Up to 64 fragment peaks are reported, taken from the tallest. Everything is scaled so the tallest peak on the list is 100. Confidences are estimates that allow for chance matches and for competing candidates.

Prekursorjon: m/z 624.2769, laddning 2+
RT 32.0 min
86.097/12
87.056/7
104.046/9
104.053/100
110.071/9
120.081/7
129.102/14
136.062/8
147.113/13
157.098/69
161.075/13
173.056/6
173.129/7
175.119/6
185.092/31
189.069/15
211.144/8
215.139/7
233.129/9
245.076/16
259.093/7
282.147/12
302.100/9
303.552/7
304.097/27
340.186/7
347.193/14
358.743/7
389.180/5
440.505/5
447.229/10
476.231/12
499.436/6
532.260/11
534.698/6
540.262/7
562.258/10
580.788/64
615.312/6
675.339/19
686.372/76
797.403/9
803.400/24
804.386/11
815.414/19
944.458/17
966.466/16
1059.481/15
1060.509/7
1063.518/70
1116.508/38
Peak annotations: 86.10 -> imm. L/I; 104.05 -> imm. M; 129.10 -> y1-H2O; 147.11 -> y1; 161.08 -> a2; 173.06 -> internal GD; 189.07 -> b2; 211.14 -> internal PL; 245.08 -> internal DE; 259.09 -> internal EE; 302.10 -> internal GDE; 304.10 -> b3; 340.19 -> internal EPL; 347.19 -> y3; 476.23 -> y4; 540.26 -> internal PLEAE; 686.37 -> y6; 797.40 -> y7-H2O; 815.41 -> y7; 944.46 -> y8; 1059.48 -> y9; 1116.51 -> y10
Peptide call: MGDEEPLEAEK
P(correct): 99%
Alternative assignments: none in contention
Formula: C51H82N12O22S
Calculated monoisotopic mass: 1246.5387 Da
Mass error: +0.4 ppm
Explained intensity: 49%
Organism: Bos taurus

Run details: Taxon: Bos taurus. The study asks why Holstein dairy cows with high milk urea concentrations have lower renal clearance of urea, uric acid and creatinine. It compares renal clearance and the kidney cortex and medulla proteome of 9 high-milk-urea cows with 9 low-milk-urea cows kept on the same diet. Digest: trypsin. Acquired on Q Exactive HF.